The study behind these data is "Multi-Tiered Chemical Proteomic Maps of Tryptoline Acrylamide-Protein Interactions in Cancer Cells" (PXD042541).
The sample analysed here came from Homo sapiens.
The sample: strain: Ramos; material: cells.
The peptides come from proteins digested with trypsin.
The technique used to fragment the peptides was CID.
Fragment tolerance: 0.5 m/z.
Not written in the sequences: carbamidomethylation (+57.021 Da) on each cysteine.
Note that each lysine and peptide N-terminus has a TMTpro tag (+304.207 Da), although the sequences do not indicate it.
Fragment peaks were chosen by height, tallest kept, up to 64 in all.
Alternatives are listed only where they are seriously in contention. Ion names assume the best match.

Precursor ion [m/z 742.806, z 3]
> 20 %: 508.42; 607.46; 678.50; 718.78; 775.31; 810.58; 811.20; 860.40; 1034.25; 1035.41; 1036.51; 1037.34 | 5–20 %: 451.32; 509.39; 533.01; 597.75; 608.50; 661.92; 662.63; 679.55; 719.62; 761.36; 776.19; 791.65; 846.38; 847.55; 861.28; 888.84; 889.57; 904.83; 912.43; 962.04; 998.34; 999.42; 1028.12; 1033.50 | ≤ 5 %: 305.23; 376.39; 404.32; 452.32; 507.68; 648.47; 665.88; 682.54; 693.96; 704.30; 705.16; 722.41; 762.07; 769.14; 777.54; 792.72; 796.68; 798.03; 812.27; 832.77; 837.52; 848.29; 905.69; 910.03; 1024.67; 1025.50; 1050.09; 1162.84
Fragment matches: 376.39 = a1, 404.32 = b1, 451.32 = y1, 452.32 = y1 isotope, 508.42 = y2, 509.39 = y2 isotope, 597.75 = b5++, 607.46 = y3, 608.50 = y3 isotope, 661.92 = b6++, 678.50 = y4, 679.55 = y4 isotope, 718.78 = b7++, 775.31 = b8++, 791.65 = y5, 792.72 = y5 isotope, 798.03 = y9++, 810.58 = b9++, 847.55 = y10++, 860.40 = b10++, 888.84 = b11++, 912.43 = y11++, 1162.84 = y8
Likeliest peptide: VEVKEELLAVGK, 0.99
Mods: only the fixed ones | Formula: C83[13C]21H179N17[15N]6O28 | Matched intensity: 59% | Backbone bonds with an ion: 11 of 11 | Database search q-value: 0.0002 | Protein match: Proliferation marker protein Ki-67 (MKI67, P46013) | Location: 2849-2860 | Organism: Homo sapiens | Neutral mass: 2225.396 Da